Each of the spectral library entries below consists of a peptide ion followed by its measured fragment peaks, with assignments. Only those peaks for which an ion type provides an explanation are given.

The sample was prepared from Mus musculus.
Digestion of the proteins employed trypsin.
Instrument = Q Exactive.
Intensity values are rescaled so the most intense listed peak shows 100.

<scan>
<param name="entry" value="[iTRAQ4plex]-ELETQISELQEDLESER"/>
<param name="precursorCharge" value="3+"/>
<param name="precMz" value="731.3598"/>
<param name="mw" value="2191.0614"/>
<mz_array>101.0710 102.0550 145.1090 158.0920 175.1190 183.1130 189.0870 199.0710 201.1230 217.0820 230.1130 242.1500 246.1560 274.1520 304.1610 312.1550 330.1660 374.1660 387.2370 391.1930 488.2830 494.2220 502.2250 516.2790 520.2350 599.3160 617.3270 633.3200 717.3910 727.3750 745.3850 748.3470 858.4690 859.3780 877.3900 927.4900 945.5020 987.4380 988.4240 1005.4490 1056.5330 1074.5420 1118.5320 1247.5710 1334.6060</mz_array>
<intensity_array>9 10 6 7 41 6 7 10 8 23 8 10 5 22 6 7 6 8 20 38 8 7 5 68 23 46 30 60 14 36 100 40 27 10 54 19 7 12 27 45 12 10 24 7 13</intensity_array>
<label>"Imm-Q" "Imm-E" "intact tag" "y1-NH3" "y1" "int. IS-H2O" "int. SE-CO" "int. SE-H2O" "int. IS" "int. SE" "int. TQ" "int. QI" "a1" "b1" "y2" "int. ISE-H2O" "int. ISE" "y3-NH3" "b2" "y3" "a3" "y8-H2O++" "y4-H2O" "b3" "y4" "b4-H2O" "b4" "y5" "a5" "b5-H2O" "b5" "y6" "b6" "y7-H2O" "y7" "b7-H2O" "b7" "y8-H2O" "y8-NH3" "y8" "b8-H2O" "b8" "y9" "y10" "y11"</label>
</scan>
ID confidence: 0.99

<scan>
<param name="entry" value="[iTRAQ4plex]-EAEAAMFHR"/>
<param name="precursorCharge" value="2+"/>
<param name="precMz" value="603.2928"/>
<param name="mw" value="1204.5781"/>
<mz_array>110.0710 120.0810 145.1080 158.0920 175.1190 246.1570 257.1400 272.1240 274.1520 285.1350 295.1510 312.1780 317.1960 345.1890 416.1750 442.2190 446.2370 459.2460 474.2320 545.2690 573.2600 588.3110 590.2870 594.2860 594.7840 616.3060 644.2960 661.3240 715.3280 732.3590 747.3470 843.3930 861.4040 894.4150 915.4070</mz_array>
<intensity_array>46 9 40 16 100 44 5 7 54 14 28 15 4 16 4 13 13 11 34 40 7 4 13 9 9 77 5 24 6 54 30 5 27 10 7</intensity_array>
<label>"Imm-H" "Imm-F" "intact tag" "y1-NH3" "y1" "a1" "int. FH-CO" "int. AEA" "b1" "int. FH" "y2-NH3" "y2" "a2" "b2" "int. MFH" "y3-NH3" "a3" "y3" "b3" "b4" "y4-NH3" "a5" "y4" "p-H2O++" "p-NH3++" "b5" "y5-NH3" "y5" "y6-NH3" "y6" "b6" "y7-H2O" "y7" "b7" "y8-NH3"</label>
</scan>
ID confidence: 0.99

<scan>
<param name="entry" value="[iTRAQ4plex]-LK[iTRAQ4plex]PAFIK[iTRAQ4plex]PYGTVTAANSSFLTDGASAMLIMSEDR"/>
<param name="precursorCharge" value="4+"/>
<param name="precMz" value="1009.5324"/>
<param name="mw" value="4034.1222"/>
<mz_array>120.0810 136.0760 145.1090 158.0920 175.1190 202.0820 217.0820 273.1190 274.1030 290.1460 403.2010 419.1880 502.3980 506.2200 530.3920 615.9190 617.0480 637.2610 701.4490 745.9780 750.3450 774.4900 816.0050 825.0120 845.5510 863.4300 865.5400 874.5470 916.0640 925.0710 951.5850 958.6330 960.5860 994.4690 996.1070 1053.1281 1065.5060 1131.1510 1152.5389 1223.5750 1230.8300 1280.5970 1395.6260 1496.6780</mz_array>
<intensity_array>98 11 24 19 100 11 18 13 13 39 12 18 12 42 77 88 18 57 28 18 54 24 31 42 24 48 12 60 51 50 33 27 51 42 55 42 48 40 72 14 42 44 19 23</intensity_array>
<label>"Imm-F" "Imm-Y" "intact tag" "y1-NH3" "y1" "int. NS" "int. TD" "y2-NH3" "int. TDG" "y2" "int. SAML" "y3" "a2" "y4" "b2" "b7++" "b13+++" "y5" "int. PAFIK[iTRAQ4plex]" "b9++" "y6" "b10++" "b11-H2O++" "b11++" "b5" "y7" "b12-H2O++" "b12++" "b13-H2O++" "b13++" "b14-H2O++" "b6" "b14++" "y8" "b15++" "b16++" "y9" "b18-H2O++" "y10" "y11" "b7" "y12" "y13" "y14"</label>
</scan>
ID confidence: 0.99